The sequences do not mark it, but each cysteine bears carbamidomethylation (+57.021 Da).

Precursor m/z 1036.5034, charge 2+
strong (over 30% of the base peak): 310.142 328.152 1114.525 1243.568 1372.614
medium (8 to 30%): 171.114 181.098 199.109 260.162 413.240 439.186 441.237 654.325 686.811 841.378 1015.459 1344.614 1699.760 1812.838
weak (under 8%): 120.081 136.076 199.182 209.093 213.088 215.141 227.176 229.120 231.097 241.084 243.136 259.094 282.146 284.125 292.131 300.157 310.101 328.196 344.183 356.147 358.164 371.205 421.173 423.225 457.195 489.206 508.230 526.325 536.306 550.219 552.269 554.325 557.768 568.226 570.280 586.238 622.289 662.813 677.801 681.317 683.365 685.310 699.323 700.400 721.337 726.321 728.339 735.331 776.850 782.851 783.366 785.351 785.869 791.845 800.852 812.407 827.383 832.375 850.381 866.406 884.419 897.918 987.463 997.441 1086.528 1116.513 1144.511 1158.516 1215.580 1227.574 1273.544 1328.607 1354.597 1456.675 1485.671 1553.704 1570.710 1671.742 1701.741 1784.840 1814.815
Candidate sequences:
1. VDRPADETMVEEPTEIIGA	almost certain, 99%
PTMs: none; Formula: C87H142N22O34S; Calculated monoisotopic mass: 2070.9780 Da; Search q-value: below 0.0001; Observed mass: 2070.992 Da
Labelled peaks: 171.114 = internal IG, 181.098 = internal PT-H2O, 199.109 = internal PT, 199.182 = internal II-CO, 213.088 = internal ET-H2O, 215.141 = internal EI-CO, 227.176 = internal II, 229.120 = internal VE, 231.097 = internal ET, 241.084 = internal EE-H2O, 243.136 = internal EI, 259.094 = internal EE, 260.162 = y3, 284.125 = internal PAD, 310.142 = internal EPT-H2O, 328.152 = internal EPT, 344.183 = internal TEI, 356.147 = internal EEP, 358.164 = internal VEE, 371.205 = b3, 413.240 = internal EIIG, 441.237 = internal PTEI, 457.195 = internal EEPT, 489.206 = internal MVEE, 508.230 = b9++, 554.325 = internal PTEII, 557.768 = b10++, 622.289 = b11++, 654.325 = b6, 677.801 = b12-H2O++, 686.811 = b12++, 700.400 = y7, 735.331 = b13++, 776.850 = b14-H2O++, 783.366 = b7, 785.869 = b14++, 841.378 = b15-H2O++, 850.381 = b15++, 866.406 = b8-H2O, 884.419 = b8, 897.918 = b16-H2O++, 987.463 = a9, 997.441 = b9-H2O, 1015.459 = b9, 1086.528 = a10, 1114.525 = b10, 1215.580 = a11, 1243.568 = b11, 1344.614 = a12, 1354.597 = b12-H2O, 1372.614 = b12, 1553.704 = b14-NH3, 1570.710 = b14, 1699.760 = b15, 1784.840 = a16, 1812.838 = b16

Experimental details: Sample species: Arabidopsis thaliana. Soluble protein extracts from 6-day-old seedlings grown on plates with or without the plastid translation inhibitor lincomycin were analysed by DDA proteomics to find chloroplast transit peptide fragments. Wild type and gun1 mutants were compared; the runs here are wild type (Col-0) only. Recorded for this sample: strain: Col-0; genotype: wild type; material: seedlings (cotyledons); treatment: lincomycin; time: 6 days after sowing; extract: soluble protein fraction. Proteolysis was carried out with trypsin. Tandem mass spectra were obtained on Q Exactive.